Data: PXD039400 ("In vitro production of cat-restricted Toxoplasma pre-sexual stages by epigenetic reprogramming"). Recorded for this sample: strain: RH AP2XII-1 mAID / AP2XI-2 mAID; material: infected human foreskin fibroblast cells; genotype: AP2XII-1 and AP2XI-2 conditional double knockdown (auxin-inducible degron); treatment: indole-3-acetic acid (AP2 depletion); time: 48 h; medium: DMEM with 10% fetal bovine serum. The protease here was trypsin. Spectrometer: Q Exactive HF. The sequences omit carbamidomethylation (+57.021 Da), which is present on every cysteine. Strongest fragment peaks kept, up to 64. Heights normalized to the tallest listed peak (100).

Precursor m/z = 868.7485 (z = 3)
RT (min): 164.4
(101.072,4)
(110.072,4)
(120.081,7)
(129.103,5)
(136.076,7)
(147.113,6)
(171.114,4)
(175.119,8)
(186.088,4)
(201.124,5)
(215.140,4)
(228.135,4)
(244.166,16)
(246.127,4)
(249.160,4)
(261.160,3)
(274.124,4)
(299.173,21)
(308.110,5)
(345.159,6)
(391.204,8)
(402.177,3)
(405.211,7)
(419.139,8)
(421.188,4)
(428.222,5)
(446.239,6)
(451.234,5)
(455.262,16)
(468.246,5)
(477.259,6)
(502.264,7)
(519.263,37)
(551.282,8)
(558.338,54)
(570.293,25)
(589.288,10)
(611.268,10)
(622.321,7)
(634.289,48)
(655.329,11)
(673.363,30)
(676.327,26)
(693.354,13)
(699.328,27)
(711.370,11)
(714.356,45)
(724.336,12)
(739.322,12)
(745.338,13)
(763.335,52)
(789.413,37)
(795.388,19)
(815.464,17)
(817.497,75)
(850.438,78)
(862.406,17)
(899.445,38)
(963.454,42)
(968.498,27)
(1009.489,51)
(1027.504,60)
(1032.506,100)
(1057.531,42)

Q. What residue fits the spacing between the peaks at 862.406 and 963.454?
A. With a residue mass of 101.048, threonine (T) matches the gap of 101.048.

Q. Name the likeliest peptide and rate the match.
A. LGQFCLALEHACIQTVEN(deam)GAM(ox)PK - 0.99

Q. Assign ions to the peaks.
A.
147.11	y1
244.17	y2
391.20	y3
519.26	y5
634.29	y6
763.34	y7
862.41	y8
963.45	y9
171.11	b2
299.17	b3
446.24	b4
1032.51	b9
129.10	y1-H2O
455.26	y5-CH4SO
570.29	y6-CH4SO
1027.50	y10-CH4SO
345.16	internal CLA
451.23	internal ALEH
101.07	imm Q
110.07	imm H
120.08	imm F

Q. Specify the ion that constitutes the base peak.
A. m/z 1032.506 is due to b9, that is, the first 9 residues (LGQFCLALE), charge 1+.

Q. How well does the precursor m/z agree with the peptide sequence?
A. Calculated m/z 868.7467 implies an error of +2.1 ppm.

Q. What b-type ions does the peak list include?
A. b2, b3, b4 and b9.

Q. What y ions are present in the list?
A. y1, y2, y3, y5, y6, y7, y8 and y9.